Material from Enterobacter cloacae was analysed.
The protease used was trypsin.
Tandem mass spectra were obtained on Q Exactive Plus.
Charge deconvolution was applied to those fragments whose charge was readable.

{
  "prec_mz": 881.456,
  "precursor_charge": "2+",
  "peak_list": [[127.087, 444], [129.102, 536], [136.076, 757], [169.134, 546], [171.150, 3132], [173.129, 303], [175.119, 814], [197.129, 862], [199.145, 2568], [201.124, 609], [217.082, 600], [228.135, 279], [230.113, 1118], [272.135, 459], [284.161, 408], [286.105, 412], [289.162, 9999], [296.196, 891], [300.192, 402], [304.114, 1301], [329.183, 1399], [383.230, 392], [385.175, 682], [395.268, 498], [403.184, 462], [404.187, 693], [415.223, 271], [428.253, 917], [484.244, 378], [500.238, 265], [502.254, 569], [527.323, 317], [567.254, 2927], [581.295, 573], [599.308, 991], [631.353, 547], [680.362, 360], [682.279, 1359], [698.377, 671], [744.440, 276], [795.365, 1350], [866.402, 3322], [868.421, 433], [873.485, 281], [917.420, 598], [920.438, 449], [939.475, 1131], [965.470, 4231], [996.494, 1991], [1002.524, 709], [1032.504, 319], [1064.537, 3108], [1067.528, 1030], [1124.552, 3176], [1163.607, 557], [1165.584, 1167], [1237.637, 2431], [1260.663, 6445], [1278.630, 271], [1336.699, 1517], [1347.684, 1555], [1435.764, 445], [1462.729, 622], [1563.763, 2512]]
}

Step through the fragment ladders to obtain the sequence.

The precursor m/z of 881.456 at charge 2+ translates to a neutral mass of 1760.897 Da.

In the y series, reading runs from the C-terminus and begins at water plus a proton (19.018):
y1 175.119: +156.101 = R
y2 289.162: +114.043 = N
y3 404.187: +115.025 = perhaps D
y4 567.254: +163.067 = Y
y5 682.279: +115.025 = D
y6 795.365: +113.086 = L/I
y7 866.402: +71.037 = A
y8 965.470: +99.068 = V
y9 1064.537: +99.067 = V
y10 1163.607: +99.070 = V
y11 1260.663: +97.056 = P
y12 1347.684: +87.021 = S
y13 1462.729: +115.045 = D
y14 1563.763: +101.034 = T
Gap between the last y ion and the whole peptide (MH+): 198.14 = perhaps V + V

Starting from a proton (1.007), the b series reads from the N-terminus:
b2 199.145: +198.138 = perhaps V + V
b3 300.192: +101.047 = T
b4 415.223: +115.031 = D
b5 502.254: +87.031 = S
b6 599.308: +97.054 = P
b7 698.377: +99.069 = V

Putting the steps together: (198.138 Da)TDSPVVVALDY(115.025 Da)NR. This is not a full sequence. Read L as L or I.

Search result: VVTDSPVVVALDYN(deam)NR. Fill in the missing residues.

VV accounts for the 198.138 gap (calc. 198.137).
N(deam) accounts for the 115.025 gap (calc. 115.027).
Whole peptide: calculated 1760.894 Da, measured 1760.897.

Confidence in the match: 99%
Assignments: {"y2": 289.162, "y11": 1260.663, "y8": 965.470, "y7": 866.402, "a2": 171.150, "y9": 1064.537, "y4": 567.254, "b2": 199.145, "y14": 1563.763, "y12": 1347.684, "y5": 682.279, "y6": 795.365, "internal TDS": 304.114, "b6": 599.308, "internal PVV": 296.196, "internal PV": 197.129, "y1": 175.119, "immonium Y": 136.076, "y3": 404.187, "b7": 698.377, "y13": 1462.729, "internal VT": 201.124, "internal TD": 217.082, "b6-H2O": 581.295, "b5": 502.254, "y10": 1163.607, "internal PV-CO": 169.134, "internal PVVV": 395.268, "internal VTDS": 403.184, "y2-NH3": 272.135, "internal TDS-H2O": 286.105, "internal SPV": 284.161, "b3": 300.192, "internal SPVV": 383.230, "b5-H2O": 484.244, "b7-H2O": 680.362, "internal VT-CO": 173.129, "b4": 415.223}